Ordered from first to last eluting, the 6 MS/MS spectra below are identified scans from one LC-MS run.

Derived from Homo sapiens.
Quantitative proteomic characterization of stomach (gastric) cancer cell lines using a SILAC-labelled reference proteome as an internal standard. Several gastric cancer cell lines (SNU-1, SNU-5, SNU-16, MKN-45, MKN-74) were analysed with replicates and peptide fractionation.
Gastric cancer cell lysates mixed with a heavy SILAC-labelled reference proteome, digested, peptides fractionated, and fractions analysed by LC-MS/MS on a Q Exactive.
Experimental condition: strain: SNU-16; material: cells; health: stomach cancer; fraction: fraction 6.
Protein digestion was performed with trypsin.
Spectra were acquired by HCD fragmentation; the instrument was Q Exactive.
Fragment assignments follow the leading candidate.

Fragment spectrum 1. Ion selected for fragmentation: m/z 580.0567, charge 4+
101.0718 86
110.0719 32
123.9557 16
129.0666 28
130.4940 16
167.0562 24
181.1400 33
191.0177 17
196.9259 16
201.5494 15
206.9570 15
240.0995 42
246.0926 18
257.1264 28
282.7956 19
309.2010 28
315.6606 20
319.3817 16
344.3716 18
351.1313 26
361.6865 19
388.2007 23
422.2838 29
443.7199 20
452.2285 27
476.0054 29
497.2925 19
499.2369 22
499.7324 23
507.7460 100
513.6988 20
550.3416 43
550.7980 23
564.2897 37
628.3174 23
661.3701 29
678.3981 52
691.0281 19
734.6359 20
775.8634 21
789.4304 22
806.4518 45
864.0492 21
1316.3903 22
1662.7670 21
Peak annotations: 101.07 = imm Q, 110.07 = imm H, 181.14 = y1, 257.13 = internal QQ, 309.20 = y2, 315.66 = b5²⁺, 422.28 = y3, 443.72 = b7²⁺, 499.24 = b4-NH3, 507.75 = b8²⁺, 550.34 = y4, 564.29 = b9²⁺, 628.32 = b10²⁺, 661.37 = y5-NH3, 678.40 = y5, 789.43 = y6-NH3, 806.45 = y6
Proposed peptide: LHHQNQQQIQQQQQQLQR(+6.02), firm, 99%
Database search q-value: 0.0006
Organism: Homo sapiens
Measured neutral mass: 2316.198 Da

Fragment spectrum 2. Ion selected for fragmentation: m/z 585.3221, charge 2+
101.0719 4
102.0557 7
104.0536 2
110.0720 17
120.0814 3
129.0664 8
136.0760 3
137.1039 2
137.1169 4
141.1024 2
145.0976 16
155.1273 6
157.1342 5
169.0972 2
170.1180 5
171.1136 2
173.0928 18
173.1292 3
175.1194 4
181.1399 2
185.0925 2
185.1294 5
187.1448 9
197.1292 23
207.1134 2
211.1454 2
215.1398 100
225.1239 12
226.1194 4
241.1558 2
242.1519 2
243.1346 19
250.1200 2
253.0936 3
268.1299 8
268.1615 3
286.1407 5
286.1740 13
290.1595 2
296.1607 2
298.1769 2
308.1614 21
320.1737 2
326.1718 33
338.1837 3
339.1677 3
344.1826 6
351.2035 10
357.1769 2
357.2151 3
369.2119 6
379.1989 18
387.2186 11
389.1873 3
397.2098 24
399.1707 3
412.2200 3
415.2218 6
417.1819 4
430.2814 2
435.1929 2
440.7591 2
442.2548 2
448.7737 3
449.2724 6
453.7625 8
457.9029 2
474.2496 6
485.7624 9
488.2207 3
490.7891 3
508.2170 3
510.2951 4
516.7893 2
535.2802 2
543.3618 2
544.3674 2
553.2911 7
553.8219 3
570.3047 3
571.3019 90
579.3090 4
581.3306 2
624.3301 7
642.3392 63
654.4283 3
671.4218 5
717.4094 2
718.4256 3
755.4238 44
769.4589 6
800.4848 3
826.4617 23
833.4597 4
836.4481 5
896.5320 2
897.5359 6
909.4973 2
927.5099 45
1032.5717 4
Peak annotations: 102.06 = a1, 104.05 = imm M, 137.12 = y1-H2O, 141.10 = internal AP-CO, 145.10 = internal TA-CO, 155.13 = y1, 157.13 = internal AL-CO, 169.10 = internal AP, 173.09 = internal TA, 185.09 = internal PS, 185.13 = internal AL, 215.14 = a2, 225.12 = b2-H2O, 243.13 = b2, 268.13 = internal PST-H2O, 286.14 = internal PST, 326.17 = b3-H2O, 344.18 = b3, 357.18 = internal APST, 357.22 = internal TALA, 369.21 = internal LAPS, 387.22 = y3, 397.21 = b4-H2O, 415.22 = b4, 417.18 = internal PSTM, 474.25 = y4, 510.30 = b5-H2O, 553.29 = y5-H2O, 571.30 = y5, 581.33 = b6-H2O, 624.33 = y6-H2O, 642.34 = y6, 755.42 = y7, 826.46 = y8, 909.50 = y9-H2O, 927.51 = y9
Proposed peptide: EITALAPSTMK(+8.01), firm, 99%
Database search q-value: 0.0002
Measured neutral mass: 1168.630 Da

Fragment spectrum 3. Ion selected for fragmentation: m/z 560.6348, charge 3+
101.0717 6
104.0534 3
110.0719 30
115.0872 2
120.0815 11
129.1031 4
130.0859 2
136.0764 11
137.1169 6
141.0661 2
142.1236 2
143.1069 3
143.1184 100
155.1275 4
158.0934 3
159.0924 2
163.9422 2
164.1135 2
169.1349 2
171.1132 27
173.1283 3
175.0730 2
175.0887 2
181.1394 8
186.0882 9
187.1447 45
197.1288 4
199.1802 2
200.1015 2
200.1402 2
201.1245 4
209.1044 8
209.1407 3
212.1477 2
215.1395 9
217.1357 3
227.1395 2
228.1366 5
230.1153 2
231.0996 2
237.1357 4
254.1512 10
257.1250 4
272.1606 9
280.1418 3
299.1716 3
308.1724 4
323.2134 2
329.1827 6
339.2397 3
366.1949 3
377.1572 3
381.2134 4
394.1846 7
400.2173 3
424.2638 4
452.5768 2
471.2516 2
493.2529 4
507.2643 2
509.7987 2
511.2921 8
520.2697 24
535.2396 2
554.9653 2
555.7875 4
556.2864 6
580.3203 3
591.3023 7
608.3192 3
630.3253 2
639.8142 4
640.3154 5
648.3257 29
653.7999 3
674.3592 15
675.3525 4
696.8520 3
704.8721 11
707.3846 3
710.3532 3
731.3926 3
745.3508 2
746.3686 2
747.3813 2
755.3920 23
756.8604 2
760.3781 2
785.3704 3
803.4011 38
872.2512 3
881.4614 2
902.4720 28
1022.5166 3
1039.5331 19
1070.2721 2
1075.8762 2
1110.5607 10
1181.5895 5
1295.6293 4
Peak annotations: 110.07 = imm H, 136.08 = imm Y, 143.12 = a2, 158.09 = internal NA-CO, 164.11 = y1-NH3, 171.11 = b2, 181.14 = y1, 186.09 = internal NA, 187.14 = internal IT-CO, 197.13 = internal IT-H2O, 200.14 = internal IN-CO, 209.10 = internal AH, 209.14 = internal HV-CO, 215.14 = internal IT, 228.14 = internal IN, 237.14 = internal HV, 254.15 = b3-H2O, 257.13 = internal NAA, 272.16 = b3, 280.14 = internal AAH, 299.17 = internal INA, 308.17 = internal AHV, 323.21 = y3, 329.18 = internal TIN, 394.18 = internal NAAH, 400.22 = internal TINA, 424.26 = y4, 511.29 = y5, 520.27 = y9²⁺, 554.97 = prec-NH3³⁺, 555.79 = y10²⁺, 556.29 = y10²⁺ isotope, 591.30 = y11²⁺, 639.81 = y12-NH3²⁺, 640.32 = y12-NH3²⁺ isotope, 648.33 = y12²⁺, 674.36 = y6, 704.87 = y13²⁺, 755.39 = y14²⁺, 803.40 = y7, 902.47 = y8, 1022.52 = y9-NH3, 1039.53 = y9, 1110.56 = y10, 1181.59 = y11, 1295.63 = y12
Proposed peptide: GITINAAHVEYSTAAR(+6.02), firm, 99%
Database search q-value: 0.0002
Organism: Homo sapiens
Measured neutral mass: 1678.883 Da

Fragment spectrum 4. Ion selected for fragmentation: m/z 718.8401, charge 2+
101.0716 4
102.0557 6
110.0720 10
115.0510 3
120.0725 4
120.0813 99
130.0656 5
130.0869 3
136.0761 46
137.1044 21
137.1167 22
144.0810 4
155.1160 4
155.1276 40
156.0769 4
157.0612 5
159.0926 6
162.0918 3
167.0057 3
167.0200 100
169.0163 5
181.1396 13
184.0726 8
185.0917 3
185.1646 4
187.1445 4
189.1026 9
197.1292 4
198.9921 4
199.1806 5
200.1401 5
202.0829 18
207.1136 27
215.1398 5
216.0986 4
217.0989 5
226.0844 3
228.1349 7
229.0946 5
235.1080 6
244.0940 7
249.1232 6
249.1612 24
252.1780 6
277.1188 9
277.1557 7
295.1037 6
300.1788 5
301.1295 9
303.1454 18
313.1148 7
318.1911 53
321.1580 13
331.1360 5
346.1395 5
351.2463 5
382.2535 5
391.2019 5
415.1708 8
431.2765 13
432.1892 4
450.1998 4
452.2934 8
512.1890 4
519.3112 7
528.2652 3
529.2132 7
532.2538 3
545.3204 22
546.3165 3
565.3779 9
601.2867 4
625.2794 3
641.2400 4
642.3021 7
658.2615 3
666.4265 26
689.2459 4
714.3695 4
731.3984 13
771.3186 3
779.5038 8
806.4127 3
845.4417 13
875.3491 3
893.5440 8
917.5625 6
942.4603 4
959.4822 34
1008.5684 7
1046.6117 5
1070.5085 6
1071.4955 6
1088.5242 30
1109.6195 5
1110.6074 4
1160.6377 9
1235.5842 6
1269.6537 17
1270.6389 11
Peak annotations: 102.06 = imm E, 115.05 = b2, 120.08 = imm F, 136.08 = imm Y, 137.12 = y1-H2O, 155.13 = y1, 159.09 = imm W, 184.07 = b3-H2O, 200.14 = internal NI-CO, 202.08 = b3, 207.11 = internal SF-CO, 216.10 = internal EN-CO, 217.10 = internal SF-H2O, 226.08 = internal EN-H2O, 228.13 = internal NI, 229.09 = internal NN, 235.11 = internal SF, 244.09 = internal EN, 249.12 = internal FE-CO, 249.16 = internal IY-CO, 277.12 = internal FE, 277.16 = internal IY, 300.18 = y2-H2O, 301.13 = internal NW, 318.19 = y2, 331.14 = b4-H2O, 391.20 = internal NIY, 415.17 = internal NNW, 431.28 = y3, 529.21 = internal NNWN, 545.32 = y4, 689.25 = b7-NH3, 714.37 = y5-NH3, 731.40 = y5, 845.44 = y6, 942.46 = y7-NH3, 959.48 = y7, 1070.51 = y8-H2O, 1071.50 = y8-NH3, 1088.52 = y8, 1235.58 = y9
Proposed peptide: GGSFENNWNIYK(+8.01), firm, 99%
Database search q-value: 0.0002
Organism: Homo sapiens
Measured neutral mass: 1435.666 Da

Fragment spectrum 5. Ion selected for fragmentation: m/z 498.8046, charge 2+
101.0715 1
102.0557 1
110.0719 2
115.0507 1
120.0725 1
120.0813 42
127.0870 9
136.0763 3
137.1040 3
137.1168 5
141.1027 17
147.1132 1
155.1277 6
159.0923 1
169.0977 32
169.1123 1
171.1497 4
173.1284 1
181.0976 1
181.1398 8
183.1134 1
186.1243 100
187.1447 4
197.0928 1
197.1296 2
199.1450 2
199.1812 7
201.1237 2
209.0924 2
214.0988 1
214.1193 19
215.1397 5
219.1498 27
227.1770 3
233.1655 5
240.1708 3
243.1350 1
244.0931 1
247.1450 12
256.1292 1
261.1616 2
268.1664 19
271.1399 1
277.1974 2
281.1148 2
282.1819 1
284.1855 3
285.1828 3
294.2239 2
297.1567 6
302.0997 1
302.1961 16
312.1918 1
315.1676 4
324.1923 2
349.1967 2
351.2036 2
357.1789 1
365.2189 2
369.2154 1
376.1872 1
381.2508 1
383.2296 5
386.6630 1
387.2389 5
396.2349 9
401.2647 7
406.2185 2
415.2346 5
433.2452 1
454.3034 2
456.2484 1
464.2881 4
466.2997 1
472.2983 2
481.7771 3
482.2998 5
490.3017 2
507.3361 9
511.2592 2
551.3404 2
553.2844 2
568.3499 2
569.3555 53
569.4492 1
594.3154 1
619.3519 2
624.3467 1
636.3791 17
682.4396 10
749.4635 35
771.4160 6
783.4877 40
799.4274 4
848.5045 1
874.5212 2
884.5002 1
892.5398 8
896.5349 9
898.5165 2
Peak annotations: 120.08 = imm F, 137.12 = y1-H2O, 141.10 = internal PA-CO, 155.13 = y1, 169.10 = internal PA, 173.13 = internal VT-CO, 183.11 = internal VT-H2O, 186.12 = a2, 187.14 = internal TL-CO, 197.09 = b2-NH3, 197.13 = internal TL-H2O, 201.12 = internal VT, 214.12 = b2, 215.14 = internal TL, 219.15 = internal VF-CO, 247.15 = internal VF, 268.17 = internal PAV, 282.18 = internal LPA, 284.19 = y2-H2O, 285.18 = y5²⁺, 297.16 = b3-H2O, 302.20 = y2, 312.19 = internal TLP, 315.17 = b3, 381.25 = internal LPAV, 383.23 = internal TLPA, 401.26 = y3, 415.23 = internal PAVF, 472.30 = y4, 569.36 = y5, 682.44 = y6, 783.49 = y7
Proposed peptide: NVTLPAVFK(+8.01), firm, 99%
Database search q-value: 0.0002
Organism: Homo sapiens
Measured neutral mass: 995.595 Da

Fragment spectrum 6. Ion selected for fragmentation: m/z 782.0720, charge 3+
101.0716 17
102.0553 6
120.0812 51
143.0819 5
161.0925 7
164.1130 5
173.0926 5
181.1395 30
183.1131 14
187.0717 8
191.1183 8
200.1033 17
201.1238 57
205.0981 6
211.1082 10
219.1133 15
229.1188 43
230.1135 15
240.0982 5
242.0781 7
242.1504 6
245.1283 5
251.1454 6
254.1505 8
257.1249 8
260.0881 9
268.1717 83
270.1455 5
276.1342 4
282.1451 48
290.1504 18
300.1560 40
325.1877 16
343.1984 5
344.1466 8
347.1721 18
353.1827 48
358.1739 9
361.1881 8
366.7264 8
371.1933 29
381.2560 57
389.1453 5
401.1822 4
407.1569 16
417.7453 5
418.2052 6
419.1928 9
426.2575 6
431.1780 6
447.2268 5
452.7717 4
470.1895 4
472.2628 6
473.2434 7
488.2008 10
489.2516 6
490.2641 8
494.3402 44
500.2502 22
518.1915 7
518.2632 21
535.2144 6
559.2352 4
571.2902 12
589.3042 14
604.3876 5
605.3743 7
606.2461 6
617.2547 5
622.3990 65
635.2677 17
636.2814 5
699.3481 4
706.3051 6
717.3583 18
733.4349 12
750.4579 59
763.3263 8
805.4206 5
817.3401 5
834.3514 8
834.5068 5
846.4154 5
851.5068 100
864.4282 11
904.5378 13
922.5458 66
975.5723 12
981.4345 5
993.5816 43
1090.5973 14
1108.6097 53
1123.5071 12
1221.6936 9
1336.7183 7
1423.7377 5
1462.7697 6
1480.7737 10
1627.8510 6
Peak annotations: 101.07 = imm Q, 102.06 = a1, 120.08 = imm F, 143.08 = internal AA, 164.11 = y1-NH3, 173.09 = internal AT, 181.14 = y1, 187.07 = internal DA, 191.12 = internal AF-CO, 200.10 = internal AQ, 201.12 = a2, 205.10 = internal FG, 211.11 = b2-H2O, 219.11 = internal AF, 229.12 = b2, 230.11 = internal TQ, 242.08 = internal GSD-H2O, 242.15 = internal QL, 251.15 = y2-NH3, 257.12 = internal QQ, 260.09 = internal GSD, 268.17 = y2, 276.13 = internal QF, 282.15 = b3-H2O, 290.15 = internal AAF, 300.16 = b3, 343.20 = a4, 344.15 = internal DLD, 347.17 = internal FAQ, 353.18 = b4-H2O, 358.17 = internal TQQ, 361.19 = internal AAFA, 366.73 = y6-H2O²⁺, 371.19 = b4, 381.26 = y3, 407.16 = internal FGSD, 417.75 = y7-NH3²⁺, 426.26 = y7²⁺, 431.18 = internal SDLD, 452.77 = y8-H2O²⁺, 490.26 = a5, 494.34 = y4, 500.25 = b5-H2O, 518.26 = b5, 571.29 = b6-H2O, 589.30 = b6, 604.39 = y5-H2O, 605.37 = y5-NH3, 622.40 = y5, 699.35 = b7-H2O, 717.36 = b7, 733.43 = y6-NH3, 750.46 = y6, 805.42 = y15-H2O²⁺, 846.42 = b8-H2O, 851.51 = y7, 864.43 = b8, 904.54 = y8-H2O, 922.55 = y8, 975.57 = y9-H2O, 993.58 = y9, 1090.60 = y10-H2O, 1108.61 = y10, 1123.51 = b11, 1221.69 = y11, 1336.72 = y12, 1462.77 = y14-H2O, 1480.77 = y14, 1627.85 = y15
Proposed peptide: EVAAFAQFGSDLDAATQQLLSR(+6.02), firm, 99%
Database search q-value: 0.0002
Organism: Homo sapiens
Measured neutral mass: 2343.194 Da